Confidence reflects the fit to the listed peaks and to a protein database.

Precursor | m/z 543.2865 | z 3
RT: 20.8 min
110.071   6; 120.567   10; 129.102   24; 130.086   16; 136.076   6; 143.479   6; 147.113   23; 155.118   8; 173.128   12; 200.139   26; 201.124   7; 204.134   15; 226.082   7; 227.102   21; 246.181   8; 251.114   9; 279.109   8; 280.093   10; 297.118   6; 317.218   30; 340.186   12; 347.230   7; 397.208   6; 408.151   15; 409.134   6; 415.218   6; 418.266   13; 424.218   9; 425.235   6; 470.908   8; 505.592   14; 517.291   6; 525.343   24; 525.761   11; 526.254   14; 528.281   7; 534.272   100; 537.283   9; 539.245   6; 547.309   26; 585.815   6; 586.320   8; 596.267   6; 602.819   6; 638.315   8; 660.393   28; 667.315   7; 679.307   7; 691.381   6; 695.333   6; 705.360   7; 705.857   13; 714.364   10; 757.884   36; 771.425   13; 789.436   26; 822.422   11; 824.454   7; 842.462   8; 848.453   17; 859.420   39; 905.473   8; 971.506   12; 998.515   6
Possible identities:
- LSQEHK[Carbamidomethyl]PLVDYNK [50%]
- LSQEH[Carbamidomethyl]KPLVDYNK [10%]
- LSQEHKPLVD[Carbamidomethyl]YNK [5%]
Positional isomers that this scan does not fully resolve.
Matched peaks under the best match: 757.88 is y12++ | 129.10 is y1-H2O | 147.11 is y1 | 848.45 is y7 | 130.09 is y1-NH3 | 505.59 is y12+++ | 705.86 is y11-NH3++ | 173.13 is a2 | 714.36 is y11++ | 537.28 is precursor-H2O+++ | 424.22 is y3 | 586.32 is y9++ isotope | 638.32 is y5 | 705.36 is y11-H2O++ | 201.12 is b2 | 602.82 is b10++ | 136.08 is imm Y | 110.07 is imm H | 585.82 is y9++ | 517.29 is y8++ | 539.25 is y4

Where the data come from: The sample material stems from Caenorhabditis elegans. The sample: treatment: BS3 cross-linking; dose: 0.5 mM BS3; extract: in-gel trypsin digest of cross-linked bands. Protease: trypsin. Acquired on Orbitrap Ascend.